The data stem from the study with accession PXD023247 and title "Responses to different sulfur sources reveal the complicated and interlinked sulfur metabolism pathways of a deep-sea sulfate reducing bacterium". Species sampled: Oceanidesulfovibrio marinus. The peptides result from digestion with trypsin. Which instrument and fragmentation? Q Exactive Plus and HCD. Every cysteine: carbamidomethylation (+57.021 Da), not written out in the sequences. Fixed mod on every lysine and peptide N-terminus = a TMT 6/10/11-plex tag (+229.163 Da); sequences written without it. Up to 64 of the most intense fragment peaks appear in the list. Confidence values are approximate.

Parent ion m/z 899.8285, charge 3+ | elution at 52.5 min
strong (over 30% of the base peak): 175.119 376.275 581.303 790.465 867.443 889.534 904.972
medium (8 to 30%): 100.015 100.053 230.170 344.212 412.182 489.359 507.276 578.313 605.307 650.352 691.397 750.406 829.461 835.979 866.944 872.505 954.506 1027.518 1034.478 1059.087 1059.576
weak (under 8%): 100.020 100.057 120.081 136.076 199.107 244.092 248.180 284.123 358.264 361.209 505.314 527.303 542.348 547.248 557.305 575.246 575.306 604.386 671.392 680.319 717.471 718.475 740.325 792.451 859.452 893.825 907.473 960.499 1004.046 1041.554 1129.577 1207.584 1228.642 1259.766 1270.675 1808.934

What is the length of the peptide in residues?
20 amino acid residues.

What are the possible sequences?
NYALVVPPDKDFALDAFTSR, probability 99%

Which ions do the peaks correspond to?
y1 +R: 175.119
y5: 581.303
y9: 1027.518
y11^2 +KD: 750.406
y14 +PPD: 1808.934
y14^2: 904.972
y15^2 +V: 954.506
y16^2 +V: 1004.046
b1 +N: 344.212
b2 +Y: 507.276
b3 +A: 578.313
b4 +L: 691.397
b5 +V: 790.465
b6 +V: 889.534
b11^2: 835.979
b15^2: 1059.087
b6-17: 872.505
p-18^3: 893.825
immonium F: 120.081
immonium Y: 136.076
cleaved tag: 230.170
Likely co-fragmented peptide: FCIPDGDPTSGVALEDGMDIK [z=3] - y1 376.275, y2 489.359, y3 604.386, b3 650.352, y5 792.451, y6 907.473, b7 1034.478